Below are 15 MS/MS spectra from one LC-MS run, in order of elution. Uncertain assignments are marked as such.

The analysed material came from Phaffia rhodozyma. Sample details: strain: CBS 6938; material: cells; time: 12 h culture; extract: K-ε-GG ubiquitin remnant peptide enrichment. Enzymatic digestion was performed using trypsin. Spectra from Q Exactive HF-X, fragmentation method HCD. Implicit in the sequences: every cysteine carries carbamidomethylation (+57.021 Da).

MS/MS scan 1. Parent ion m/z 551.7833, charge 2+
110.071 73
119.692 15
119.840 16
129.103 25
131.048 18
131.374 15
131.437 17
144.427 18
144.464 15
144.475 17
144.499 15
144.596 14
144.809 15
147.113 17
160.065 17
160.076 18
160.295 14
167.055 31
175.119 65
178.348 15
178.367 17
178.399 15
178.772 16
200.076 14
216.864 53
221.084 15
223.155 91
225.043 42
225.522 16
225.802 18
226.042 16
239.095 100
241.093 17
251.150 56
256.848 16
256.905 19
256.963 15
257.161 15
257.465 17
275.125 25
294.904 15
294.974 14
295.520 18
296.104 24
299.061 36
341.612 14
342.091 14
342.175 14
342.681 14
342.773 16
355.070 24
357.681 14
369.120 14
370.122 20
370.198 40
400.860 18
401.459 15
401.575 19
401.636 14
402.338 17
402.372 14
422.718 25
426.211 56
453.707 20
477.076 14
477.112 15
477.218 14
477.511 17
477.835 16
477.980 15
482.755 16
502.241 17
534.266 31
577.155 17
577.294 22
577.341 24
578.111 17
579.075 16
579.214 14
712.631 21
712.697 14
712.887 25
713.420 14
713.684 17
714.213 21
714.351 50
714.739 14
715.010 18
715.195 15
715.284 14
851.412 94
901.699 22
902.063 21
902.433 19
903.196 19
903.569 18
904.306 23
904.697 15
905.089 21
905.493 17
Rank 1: no peptide assigned

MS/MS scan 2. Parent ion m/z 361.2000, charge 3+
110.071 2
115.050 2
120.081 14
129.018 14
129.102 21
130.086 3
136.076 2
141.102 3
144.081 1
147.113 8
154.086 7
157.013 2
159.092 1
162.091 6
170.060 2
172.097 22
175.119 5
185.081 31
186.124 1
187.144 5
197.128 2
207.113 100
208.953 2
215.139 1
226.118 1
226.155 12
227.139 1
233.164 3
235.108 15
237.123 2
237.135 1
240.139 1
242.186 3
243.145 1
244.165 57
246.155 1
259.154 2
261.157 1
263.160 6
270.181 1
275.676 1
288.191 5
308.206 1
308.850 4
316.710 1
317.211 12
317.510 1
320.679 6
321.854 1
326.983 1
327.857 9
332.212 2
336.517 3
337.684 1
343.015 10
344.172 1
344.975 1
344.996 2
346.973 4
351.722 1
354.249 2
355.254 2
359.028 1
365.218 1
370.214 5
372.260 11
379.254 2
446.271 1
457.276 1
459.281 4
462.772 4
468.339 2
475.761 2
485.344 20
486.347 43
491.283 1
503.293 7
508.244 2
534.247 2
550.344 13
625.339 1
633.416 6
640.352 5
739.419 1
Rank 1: no reliable match

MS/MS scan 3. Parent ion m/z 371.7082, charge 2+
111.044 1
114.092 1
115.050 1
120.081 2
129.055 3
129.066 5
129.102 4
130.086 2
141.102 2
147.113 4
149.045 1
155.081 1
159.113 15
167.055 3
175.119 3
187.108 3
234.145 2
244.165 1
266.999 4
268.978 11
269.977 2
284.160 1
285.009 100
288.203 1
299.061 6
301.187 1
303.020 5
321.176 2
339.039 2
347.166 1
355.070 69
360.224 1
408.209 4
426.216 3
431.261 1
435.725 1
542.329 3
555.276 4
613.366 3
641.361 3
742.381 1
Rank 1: not identified

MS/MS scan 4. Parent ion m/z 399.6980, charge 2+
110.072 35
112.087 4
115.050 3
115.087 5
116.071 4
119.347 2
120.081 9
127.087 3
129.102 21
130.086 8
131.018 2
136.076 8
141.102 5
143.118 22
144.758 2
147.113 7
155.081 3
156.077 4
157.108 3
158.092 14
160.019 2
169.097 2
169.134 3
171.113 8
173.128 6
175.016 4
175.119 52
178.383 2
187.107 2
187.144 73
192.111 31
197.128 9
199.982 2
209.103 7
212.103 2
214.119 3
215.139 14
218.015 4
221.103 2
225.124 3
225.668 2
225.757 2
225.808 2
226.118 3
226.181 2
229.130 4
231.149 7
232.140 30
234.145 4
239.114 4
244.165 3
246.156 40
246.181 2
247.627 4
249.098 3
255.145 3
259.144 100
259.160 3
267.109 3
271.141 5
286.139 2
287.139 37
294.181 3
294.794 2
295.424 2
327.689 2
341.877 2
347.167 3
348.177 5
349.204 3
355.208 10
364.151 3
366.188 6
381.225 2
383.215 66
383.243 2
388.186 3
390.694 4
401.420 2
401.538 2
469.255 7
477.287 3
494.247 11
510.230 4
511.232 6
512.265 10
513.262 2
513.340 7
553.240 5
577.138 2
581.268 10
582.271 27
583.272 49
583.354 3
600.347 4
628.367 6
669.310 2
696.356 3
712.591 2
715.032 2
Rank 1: no reliable match

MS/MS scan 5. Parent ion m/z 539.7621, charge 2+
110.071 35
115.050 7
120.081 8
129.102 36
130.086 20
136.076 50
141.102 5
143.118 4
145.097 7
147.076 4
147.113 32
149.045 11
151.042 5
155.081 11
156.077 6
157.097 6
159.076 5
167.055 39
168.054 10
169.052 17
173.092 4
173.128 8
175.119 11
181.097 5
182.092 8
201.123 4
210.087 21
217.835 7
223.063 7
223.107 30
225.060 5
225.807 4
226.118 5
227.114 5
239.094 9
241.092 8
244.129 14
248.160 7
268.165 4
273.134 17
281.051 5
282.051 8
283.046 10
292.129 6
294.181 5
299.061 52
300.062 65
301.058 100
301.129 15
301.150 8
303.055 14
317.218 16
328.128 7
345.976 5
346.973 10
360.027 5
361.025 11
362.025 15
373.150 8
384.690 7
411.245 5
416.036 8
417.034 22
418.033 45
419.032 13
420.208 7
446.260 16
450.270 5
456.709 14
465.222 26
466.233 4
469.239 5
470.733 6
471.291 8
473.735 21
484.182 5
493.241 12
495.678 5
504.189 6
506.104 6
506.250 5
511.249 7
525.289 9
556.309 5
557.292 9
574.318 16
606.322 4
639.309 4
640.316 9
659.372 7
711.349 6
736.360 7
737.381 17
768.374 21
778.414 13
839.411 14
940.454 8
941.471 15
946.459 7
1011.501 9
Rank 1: not identified

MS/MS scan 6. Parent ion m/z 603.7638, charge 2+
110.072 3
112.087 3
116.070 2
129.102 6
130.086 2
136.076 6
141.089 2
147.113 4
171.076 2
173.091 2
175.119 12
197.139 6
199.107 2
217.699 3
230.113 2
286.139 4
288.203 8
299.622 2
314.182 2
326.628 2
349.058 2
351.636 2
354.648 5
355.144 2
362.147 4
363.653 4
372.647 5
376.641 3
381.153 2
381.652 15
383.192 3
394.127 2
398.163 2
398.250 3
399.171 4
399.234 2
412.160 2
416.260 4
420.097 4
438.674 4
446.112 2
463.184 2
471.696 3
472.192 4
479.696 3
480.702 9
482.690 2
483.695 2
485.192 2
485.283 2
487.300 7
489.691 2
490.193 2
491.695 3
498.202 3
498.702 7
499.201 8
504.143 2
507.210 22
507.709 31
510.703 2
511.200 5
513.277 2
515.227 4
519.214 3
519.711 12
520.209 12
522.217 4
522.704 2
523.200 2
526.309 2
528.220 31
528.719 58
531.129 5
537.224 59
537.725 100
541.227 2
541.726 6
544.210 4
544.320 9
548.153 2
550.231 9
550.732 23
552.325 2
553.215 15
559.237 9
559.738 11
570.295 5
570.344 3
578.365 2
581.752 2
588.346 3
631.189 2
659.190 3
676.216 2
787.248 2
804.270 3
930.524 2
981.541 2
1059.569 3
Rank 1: no peptide assigned

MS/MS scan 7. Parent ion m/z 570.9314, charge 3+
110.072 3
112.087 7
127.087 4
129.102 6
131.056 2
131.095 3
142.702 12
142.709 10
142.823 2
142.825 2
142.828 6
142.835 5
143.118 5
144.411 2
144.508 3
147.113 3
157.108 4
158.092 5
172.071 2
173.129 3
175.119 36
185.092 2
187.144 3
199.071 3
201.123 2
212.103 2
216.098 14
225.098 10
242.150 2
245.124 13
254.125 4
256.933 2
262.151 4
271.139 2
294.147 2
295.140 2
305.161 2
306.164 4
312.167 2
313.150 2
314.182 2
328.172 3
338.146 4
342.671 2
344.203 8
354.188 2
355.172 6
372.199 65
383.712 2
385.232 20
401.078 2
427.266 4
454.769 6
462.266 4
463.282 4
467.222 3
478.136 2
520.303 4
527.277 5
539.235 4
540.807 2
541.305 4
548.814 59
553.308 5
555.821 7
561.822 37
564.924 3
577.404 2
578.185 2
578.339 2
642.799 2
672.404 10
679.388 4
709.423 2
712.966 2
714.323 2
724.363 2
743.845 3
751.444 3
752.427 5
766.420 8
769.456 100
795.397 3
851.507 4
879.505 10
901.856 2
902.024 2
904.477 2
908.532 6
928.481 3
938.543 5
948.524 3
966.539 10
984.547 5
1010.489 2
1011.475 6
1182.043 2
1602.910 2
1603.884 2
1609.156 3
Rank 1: SHTTCISEAEKYER [moderate, 65%]
Peak labels:
y1 175.119
b2 225.098
imm. R-17 112.087
y8 1011.475
y1-17 158.092
y1-18 157.108
y12^2 743.845
y6 795.397
parent-18^3 564.924
y3 467.222
imm. H 110.072
y5 724.363
y10^2 642.799

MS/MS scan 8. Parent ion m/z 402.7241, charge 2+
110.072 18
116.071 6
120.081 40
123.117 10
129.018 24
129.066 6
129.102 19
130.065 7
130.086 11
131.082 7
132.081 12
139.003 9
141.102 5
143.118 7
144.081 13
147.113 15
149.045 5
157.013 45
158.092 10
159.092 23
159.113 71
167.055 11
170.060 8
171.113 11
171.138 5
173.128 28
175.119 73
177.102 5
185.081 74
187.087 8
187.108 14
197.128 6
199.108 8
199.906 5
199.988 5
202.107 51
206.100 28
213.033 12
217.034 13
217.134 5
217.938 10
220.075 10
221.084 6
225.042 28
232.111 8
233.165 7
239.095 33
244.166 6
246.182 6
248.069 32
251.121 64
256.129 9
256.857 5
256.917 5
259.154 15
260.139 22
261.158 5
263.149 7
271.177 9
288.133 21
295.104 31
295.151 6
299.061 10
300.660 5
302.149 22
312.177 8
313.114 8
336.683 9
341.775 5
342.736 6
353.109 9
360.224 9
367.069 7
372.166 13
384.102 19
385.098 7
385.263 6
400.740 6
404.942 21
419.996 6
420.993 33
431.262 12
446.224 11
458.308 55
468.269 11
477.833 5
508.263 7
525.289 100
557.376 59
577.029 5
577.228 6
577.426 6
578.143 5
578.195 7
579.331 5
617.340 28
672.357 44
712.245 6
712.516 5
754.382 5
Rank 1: SCVGLLR [very low, 35%]
Peak labels:
y1 175.119
y5 557.376
y4 458.308
b2 248.069
a2 220.075
y1-17 158.092
y2-17 271.177

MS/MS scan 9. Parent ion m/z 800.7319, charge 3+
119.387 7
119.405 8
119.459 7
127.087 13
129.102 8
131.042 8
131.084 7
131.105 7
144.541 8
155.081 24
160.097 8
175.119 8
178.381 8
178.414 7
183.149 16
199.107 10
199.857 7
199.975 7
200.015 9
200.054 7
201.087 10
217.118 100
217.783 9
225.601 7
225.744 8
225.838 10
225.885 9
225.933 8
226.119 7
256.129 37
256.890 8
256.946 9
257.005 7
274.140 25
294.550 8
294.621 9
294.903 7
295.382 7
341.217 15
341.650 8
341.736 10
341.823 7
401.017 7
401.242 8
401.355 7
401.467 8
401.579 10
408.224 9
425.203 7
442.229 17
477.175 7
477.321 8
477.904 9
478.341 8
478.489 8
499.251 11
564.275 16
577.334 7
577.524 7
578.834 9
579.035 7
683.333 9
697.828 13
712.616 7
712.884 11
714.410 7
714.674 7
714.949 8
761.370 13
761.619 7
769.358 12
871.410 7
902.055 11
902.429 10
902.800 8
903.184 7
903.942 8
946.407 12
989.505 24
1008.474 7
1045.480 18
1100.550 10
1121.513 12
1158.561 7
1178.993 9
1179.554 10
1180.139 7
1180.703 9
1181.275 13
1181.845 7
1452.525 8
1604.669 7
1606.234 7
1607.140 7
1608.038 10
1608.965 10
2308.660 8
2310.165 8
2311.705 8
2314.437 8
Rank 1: no confident match

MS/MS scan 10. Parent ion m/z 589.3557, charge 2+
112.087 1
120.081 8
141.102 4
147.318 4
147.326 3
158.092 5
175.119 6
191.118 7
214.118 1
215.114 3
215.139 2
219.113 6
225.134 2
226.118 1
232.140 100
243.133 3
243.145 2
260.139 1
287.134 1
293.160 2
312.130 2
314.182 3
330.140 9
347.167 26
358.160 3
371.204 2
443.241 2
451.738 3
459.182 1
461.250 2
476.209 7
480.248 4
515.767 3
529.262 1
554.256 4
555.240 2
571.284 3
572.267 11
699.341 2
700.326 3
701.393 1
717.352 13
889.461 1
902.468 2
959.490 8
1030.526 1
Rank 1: ILHLSGITAPR [very low, 30%]
Peak labels:
y1 175.119
y1-17 158.092
imm. R-17 112.087
y7 701.393

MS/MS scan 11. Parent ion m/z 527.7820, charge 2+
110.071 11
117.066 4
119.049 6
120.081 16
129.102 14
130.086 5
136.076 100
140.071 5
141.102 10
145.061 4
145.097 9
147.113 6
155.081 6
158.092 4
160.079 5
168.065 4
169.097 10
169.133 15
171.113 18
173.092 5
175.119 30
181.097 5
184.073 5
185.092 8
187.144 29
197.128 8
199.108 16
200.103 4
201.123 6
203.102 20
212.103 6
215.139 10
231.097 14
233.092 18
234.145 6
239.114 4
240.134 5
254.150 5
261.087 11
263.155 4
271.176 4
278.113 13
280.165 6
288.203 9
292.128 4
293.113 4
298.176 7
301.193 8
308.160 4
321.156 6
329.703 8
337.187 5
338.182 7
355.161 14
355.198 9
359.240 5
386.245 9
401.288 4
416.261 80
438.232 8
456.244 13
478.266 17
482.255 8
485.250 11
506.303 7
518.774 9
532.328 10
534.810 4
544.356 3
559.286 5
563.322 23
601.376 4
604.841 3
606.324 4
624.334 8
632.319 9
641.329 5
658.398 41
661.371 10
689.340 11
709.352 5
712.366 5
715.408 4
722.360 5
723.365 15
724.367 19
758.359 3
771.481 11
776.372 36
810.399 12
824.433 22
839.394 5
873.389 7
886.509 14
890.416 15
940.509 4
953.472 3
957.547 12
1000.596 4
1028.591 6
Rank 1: QTLAYPFSK [moderate, 80%]
Peak labels:
imm. Y 136.076
y4 478.266
imm. F 120.081
y1-18 129.102
parent-18^2 518.774
y1 147.113
y2 234.145
b2-18 212.103
y6 712.366
b5-18 559.286
y5 641.329
y1-17 130.086

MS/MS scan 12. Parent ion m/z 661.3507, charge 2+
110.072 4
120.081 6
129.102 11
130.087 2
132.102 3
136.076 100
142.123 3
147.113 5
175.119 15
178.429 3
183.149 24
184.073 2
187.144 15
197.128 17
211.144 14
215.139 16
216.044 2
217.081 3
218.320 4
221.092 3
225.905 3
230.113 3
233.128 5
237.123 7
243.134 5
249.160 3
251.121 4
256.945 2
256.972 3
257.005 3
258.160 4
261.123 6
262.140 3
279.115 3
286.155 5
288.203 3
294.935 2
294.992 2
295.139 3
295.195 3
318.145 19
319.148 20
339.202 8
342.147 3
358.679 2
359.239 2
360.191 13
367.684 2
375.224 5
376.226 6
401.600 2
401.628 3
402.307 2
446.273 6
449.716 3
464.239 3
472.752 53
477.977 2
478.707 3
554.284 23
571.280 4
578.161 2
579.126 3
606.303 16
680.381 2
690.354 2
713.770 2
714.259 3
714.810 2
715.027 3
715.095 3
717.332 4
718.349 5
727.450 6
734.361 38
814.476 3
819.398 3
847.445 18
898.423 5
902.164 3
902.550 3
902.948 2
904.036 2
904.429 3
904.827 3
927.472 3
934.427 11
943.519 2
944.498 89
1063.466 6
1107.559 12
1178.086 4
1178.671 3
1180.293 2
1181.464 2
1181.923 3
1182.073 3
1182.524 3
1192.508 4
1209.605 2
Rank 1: not identified

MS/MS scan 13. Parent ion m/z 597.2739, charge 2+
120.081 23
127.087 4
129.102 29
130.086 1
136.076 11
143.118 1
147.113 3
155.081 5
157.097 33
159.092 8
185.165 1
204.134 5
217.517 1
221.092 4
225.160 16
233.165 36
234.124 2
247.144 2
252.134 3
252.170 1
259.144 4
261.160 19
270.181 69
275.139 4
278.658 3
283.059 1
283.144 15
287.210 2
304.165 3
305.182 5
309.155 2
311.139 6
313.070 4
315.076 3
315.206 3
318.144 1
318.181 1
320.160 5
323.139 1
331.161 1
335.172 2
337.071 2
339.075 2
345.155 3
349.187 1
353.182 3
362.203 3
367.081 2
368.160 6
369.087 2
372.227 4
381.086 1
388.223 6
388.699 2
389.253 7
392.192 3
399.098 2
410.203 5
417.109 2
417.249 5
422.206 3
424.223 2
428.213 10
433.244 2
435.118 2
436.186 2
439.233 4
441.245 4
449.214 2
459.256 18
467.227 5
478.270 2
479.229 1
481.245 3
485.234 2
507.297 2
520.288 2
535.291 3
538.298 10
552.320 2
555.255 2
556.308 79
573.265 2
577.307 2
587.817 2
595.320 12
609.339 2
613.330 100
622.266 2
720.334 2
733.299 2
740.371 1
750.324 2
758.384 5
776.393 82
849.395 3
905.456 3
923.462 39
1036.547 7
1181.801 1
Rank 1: TGWVQWCEK [moderate, 75%]
Peak labels:
y1-18 129.102
imm. W 159.092
y6 849.395
b3 345.155
y1 147.113
y4 622.266
y5 750.324
b5-17 555.255
y3 436.186
y5-17 733.299
y1-17 130.086

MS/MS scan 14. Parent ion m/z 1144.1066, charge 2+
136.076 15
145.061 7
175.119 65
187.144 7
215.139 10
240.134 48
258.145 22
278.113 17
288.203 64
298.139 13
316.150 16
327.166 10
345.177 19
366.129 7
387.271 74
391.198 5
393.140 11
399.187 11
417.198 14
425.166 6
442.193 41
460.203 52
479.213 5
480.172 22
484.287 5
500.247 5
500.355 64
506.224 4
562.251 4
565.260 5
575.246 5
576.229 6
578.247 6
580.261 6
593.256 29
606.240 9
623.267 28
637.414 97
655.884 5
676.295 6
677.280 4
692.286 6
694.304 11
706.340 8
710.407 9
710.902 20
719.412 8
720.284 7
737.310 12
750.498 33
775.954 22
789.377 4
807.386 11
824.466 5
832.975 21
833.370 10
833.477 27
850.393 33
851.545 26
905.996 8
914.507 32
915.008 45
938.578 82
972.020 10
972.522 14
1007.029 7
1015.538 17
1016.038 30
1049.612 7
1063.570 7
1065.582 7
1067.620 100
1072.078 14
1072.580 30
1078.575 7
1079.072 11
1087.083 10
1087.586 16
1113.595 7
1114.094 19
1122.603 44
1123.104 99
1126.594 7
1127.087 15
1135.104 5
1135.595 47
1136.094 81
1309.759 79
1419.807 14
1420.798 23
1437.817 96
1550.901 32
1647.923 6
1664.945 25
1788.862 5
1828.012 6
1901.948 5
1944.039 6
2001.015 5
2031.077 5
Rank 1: none found

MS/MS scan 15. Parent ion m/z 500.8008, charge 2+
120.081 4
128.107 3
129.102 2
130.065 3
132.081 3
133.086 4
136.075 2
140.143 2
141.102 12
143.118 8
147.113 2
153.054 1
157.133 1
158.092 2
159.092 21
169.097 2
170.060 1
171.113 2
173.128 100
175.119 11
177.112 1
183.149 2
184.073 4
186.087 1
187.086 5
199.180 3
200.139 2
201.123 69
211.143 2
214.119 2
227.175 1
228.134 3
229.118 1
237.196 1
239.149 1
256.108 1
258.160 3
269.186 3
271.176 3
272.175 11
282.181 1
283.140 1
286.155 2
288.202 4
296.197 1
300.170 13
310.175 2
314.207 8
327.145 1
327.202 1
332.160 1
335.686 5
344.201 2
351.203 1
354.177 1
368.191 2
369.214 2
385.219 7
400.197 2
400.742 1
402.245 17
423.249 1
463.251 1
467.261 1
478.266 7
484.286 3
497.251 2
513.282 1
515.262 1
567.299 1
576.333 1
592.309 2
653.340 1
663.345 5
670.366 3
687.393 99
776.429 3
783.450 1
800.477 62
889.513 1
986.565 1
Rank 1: SLLWVNLR [moderate, 65%]
Peak labels:
a2 173.128
y5 687.393
b2 201.123
y6 800.477
imm. W 159.092
y3 402.245
internal-LW 300.170
internal-LW-28 272.175
y1 175.119
b3 314.207
y3-17 385.219
y5-17^2 335.686
y2 288.202
y2-17 271.176
y5-17 670.366
internal-NL 228.134
y4-17 484.286
internal-LL-28 199.180
internal-WV-28 258.160
internal-NL-28 200.139
internal-WVN 400.197
y5^2 344.201
y1-17 158.092
internal-VN 214.119
internal-WV 286.155
internal-LWVN 513.282
internal-VNL 327.202
y6-17 783.450
y6^2 400.742
b3-18 296.197
internal-LL 227.175